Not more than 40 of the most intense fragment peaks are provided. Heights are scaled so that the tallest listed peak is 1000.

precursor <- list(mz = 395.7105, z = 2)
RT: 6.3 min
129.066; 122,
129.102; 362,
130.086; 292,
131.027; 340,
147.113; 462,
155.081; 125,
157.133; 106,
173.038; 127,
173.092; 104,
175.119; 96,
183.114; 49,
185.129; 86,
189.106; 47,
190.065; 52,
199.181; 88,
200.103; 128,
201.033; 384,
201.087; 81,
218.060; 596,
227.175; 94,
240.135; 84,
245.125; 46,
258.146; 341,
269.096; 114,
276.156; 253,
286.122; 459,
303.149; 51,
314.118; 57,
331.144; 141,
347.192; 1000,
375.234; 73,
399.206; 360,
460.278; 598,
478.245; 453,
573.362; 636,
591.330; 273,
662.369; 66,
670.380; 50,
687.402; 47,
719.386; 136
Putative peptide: CNLLAEK
Match probability: 99%
Mods: none
Theoretical neutral mass: 789.4055 Da
Share of listed intensity explained: 66%
Bonds covered: 6 of 6
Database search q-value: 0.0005
From protein: Alpha-2-HS-glycoprotein (AHSG, P12763)
Residues the ladder does not order: none
Fragment matches:
| m/z | ion |
|---|---|
| 347.19 | y3 |
| 573.36 | y5 |
| 460.28 | y4 |
| 218.06 | b2 |
| 147.11 | y1 |
| 201.03 | b2-17 |
| 129.10 | y1-18 |
| 258.15 | y2-18 |
| 130.09 | y1-17 |
| 276.16 | y2 |
| 331.14 | b3 |
| 157.13 | internal LA-28 |
| 173.09 | internal AE-28 |
| 227.18 | internal LL |
| 199.18 | internal LL-28 |
| 185.13 | internal LA |
| 201.09 | internal AE |
| 314.12 | b3-17 |
| 190.07 | a2 |
| 303.15 | a3 |
| 670.38 | y6-17 |
| 687.40 | y6 |
Another precursor seems to contribute: AGALCLSR (2+, m/z 395.71): b2 129.07, y1 175.12, b3 200.10, y3 375.23, y4 478.25, y5 591.33, y6 662.37, y7 719.39

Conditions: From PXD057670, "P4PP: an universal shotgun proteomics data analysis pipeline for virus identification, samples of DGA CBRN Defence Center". Sample conditions: strain: Vero; material: cell culture supernatant; extract: SP3 bead-based trypsin digest. The digesting enzyme was trypsin. Source instrument: Q Exactive.